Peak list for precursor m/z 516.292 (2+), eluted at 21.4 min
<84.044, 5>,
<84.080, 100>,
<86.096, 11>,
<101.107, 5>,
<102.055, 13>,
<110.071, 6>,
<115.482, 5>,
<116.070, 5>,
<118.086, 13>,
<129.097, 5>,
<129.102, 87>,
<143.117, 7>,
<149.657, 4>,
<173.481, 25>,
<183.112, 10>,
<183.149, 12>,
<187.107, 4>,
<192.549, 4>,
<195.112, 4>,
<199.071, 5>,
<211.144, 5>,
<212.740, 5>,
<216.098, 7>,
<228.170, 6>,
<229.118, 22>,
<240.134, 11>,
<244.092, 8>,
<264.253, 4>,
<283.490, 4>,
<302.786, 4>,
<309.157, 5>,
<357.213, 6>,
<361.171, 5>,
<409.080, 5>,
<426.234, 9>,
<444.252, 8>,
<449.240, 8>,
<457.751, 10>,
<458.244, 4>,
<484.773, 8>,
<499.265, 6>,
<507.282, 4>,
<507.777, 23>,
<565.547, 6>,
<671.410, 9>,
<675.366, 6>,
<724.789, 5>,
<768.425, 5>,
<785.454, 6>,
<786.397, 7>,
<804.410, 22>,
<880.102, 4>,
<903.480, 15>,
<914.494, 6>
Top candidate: KVEKSVNEV [99%]
PTMs: none | Elemental formula: C44H78N12O16 | Calculated mass: 1030.5659 Da | Matched intensity: 50% | Bond coverage: 6 of 8 | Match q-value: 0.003 | Organism: Homo sapiens | Observed mass: 1030.569 Da | Order not fixed by the main ion series: K4-V6
Labelled peaks: 84.044 [imm. E-H2O] | 84.080 [imm. K-NH3] | 101.107 [a1] | 102.055 [imm. E] | 118.086 [y1] | 211.144 [b2-NH3] | 228.170 [b2] | 229.118 [y2-H2O] | 357.213 [b3] | 361.171 [y3] | 449.240 [b8-NH3^2] | 457.751 [b8^2] | 507.282 [p-H2O^2] | 507.777 [p-NH3^2] | 671.410 [b6] | 675.366 [y6] | 768.425 [b7-NH3] | 785.454 [b7] | 786.397 [y7-H2O] | 804.410 [y7] | 903.480 [y8] | 914.494 [b8]

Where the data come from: Taxon: Homo sapiens. Sample details: run type: fraction series; strain: SK-N-MC expressing HLA-A*02:01; material: cells; health: Ewing sarcoma; treatment: interferon gamma; dose: 100 IU/mL; time: 24 h; extract: HLA class I peptides (bb7.2 immunoprecipitation); fraction: 8. A protease was not used on the sample before the peptides were measured. Instrument: Orbitrap Fusion, HCD.